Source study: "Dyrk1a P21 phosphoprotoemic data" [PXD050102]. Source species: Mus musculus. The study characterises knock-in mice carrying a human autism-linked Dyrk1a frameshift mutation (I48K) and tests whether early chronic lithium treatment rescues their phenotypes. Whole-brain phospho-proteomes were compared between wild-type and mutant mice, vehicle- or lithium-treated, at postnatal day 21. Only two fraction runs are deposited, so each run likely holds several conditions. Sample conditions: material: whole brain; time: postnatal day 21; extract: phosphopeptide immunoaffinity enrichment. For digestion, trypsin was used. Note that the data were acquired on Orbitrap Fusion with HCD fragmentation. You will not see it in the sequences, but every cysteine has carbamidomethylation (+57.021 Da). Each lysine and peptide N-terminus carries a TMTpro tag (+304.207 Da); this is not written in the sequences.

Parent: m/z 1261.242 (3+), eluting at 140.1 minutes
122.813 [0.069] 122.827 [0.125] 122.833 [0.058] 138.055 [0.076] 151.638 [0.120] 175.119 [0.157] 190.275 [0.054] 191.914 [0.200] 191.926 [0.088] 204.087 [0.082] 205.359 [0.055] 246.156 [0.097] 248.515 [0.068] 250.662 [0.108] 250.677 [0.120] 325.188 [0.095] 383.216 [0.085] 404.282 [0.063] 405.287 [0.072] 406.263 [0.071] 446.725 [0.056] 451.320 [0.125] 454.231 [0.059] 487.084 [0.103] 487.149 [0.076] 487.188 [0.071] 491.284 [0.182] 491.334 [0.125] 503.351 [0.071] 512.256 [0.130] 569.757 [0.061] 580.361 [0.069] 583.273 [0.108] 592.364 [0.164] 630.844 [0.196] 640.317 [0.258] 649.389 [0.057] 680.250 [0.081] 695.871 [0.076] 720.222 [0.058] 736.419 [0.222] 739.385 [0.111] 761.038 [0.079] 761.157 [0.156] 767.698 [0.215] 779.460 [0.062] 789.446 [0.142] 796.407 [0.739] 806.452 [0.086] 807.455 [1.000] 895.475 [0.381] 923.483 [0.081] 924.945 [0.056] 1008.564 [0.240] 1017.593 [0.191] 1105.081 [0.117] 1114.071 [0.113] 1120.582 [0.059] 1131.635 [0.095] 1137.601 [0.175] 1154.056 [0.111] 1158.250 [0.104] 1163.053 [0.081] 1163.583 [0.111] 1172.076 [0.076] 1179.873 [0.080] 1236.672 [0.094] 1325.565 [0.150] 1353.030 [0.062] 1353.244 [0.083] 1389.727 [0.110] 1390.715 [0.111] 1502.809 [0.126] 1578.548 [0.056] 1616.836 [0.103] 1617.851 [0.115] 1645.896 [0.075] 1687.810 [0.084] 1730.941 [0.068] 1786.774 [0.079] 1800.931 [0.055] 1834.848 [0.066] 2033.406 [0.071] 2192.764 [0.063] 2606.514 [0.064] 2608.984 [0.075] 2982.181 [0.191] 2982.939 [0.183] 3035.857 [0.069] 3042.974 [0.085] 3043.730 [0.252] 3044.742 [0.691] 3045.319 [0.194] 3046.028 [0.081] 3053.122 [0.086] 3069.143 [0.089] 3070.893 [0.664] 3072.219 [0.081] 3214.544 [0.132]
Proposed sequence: TSVGSAPLNEEINIAS(+79.97)S(+79.97)DS(+79.97)EVEIVGVQEHAR 90%
Intensity explained: 39%
Cleavages seen: 21 of 30
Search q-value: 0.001
From protein: Arkadia (RNF111) N-terminal like PKA signaling regulator 2N (Ark2n, Q0VAW6)
Identified fragments:
* 175.119 = y_1
* 246.156 = y_2
* 383.216 = y_3
* 512.256 = y_4
* 640.317 = y_5
* 739.385 = y_6
* 796.407 = y_7
* 895.475 = y_8
* 1008.564 = y_9
* 1137.601 = y_10
* 1236.672 = y_11
* 406.263 = b_1
* 592.364 = b_3
* 649.389 = b_4
* 736.419 = b_5
* 807.455 = b_6
* 1017.593 = b_8
* 1131.635 = b_9
* 1389.727 = b_11
* 1502.809 = b_12
* 1616.836 = b_13
* 1120.582 = y_10-NH3
* 789.446 = b_6-H2O
* 779.460 = a_6
* 325.188 = internal-PLN
* 454.231 = internal-PLNE
* 583.273 = internal-PLNEE
* 1617.851 = b_13 M+1